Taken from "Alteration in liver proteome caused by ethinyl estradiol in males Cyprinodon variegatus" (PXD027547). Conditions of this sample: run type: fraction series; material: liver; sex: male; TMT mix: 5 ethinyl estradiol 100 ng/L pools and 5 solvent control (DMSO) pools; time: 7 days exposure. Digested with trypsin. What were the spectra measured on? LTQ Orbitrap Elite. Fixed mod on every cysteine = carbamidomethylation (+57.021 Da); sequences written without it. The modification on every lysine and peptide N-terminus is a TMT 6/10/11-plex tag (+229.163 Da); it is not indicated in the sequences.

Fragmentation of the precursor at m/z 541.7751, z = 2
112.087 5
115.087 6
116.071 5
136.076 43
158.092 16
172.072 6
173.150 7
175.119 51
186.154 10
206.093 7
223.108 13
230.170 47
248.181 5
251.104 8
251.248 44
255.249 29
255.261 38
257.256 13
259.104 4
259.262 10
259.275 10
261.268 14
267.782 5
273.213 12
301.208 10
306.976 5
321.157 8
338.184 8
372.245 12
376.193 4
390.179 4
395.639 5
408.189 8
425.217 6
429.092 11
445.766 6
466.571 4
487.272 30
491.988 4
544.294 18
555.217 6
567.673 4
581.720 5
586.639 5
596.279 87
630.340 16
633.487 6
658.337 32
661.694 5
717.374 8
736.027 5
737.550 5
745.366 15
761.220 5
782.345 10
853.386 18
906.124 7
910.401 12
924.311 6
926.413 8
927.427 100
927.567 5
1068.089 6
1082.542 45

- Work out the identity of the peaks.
  175.119 = y1 | 338.184 = y2 | 425.217 = y3 | 596.279 = y5 | 782.345 = y7 | 301.208 = b1 | 372.245 = b2 | 487.272 = b3 | 544.294 = b4 | 658.337 = b5 | 745.366 = b6 | 158.092 = y1-NH3 | 321.157 = y2-NH3 | 408.189 = y3-NH3 | 273.213 = a1 | 630.340 = a5 | 717.374 = a6 | 1082.542 = prec | 259.104 = int GNS | 112.087 = imm. R-NH3 | 136.076 = imm. Y | 230.170 = tag ion

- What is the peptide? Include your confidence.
  AADGNSYR [near certain, 99%]